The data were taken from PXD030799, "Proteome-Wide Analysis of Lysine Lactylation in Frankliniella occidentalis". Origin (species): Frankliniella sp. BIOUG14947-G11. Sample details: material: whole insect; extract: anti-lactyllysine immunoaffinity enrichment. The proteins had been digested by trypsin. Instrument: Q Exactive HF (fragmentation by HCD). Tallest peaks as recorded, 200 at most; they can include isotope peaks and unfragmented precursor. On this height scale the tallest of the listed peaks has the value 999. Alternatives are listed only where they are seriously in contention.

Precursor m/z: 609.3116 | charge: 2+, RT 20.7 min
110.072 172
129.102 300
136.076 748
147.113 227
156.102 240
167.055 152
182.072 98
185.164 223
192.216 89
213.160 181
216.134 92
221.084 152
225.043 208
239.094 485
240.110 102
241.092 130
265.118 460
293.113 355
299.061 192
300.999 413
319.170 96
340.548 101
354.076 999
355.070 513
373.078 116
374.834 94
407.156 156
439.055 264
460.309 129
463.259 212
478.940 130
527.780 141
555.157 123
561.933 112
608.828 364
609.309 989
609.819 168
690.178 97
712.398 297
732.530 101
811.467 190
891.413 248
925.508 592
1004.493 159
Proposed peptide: YENVDHK[Lactyl]LK
Chance of being right: 0.90
Formula: C54H84N14O18; Calculated mass: 1216.6088 Da; Residues whose order the peaks leave open: D5-H6, K7-L8
Peak annotations: 147.11: y1, 460.31: y3, 712.40: y5, 811.47: y6, 925.51: y7, 463.26: y7++, 527.78: y8++, 293.11: b2, 407.16: b3, 129.10: y1-H2O, 265.12: a2, 609.31: precursor++, 110.07: H immonium, 136.08: Y immonium